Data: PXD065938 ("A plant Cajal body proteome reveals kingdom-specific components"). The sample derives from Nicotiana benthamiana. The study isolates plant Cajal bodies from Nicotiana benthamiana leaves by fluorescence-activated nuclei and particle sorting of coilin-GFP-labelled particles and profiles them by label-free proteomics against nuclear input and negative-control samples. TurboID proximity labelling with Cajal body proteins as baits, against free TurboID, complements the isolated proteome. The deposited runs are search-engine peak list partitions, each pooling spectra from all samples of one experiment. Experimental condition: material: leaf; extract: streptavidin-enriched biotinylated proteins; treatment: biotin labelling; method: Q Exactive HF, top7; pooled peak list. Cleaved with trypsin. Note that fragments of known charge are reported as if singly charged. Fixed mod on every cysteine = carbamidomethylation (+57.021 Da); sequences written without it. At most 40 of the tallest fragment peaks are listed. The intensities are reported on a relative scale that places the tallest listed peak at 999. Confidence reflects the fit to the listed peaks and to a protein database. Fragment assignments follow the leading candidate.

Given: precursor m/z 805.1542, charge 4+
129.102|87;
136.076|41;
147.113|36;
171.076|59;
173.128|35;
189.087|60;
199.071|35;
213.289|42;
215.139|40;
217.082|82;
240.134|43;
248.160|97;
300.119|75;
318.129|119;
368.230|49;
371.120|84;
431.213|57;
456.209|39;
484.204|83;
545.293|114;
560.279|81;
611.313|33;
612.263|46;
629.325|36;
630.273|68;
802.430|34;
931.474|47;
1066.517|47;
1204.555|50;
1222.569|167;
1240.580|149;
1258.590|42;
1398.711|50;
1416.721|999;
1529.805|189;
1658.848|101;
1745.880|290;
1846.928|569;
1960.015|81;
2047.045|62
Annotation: nothing assigned
Ranked matches: no reliable match
Neutral mass: 3216.588 Da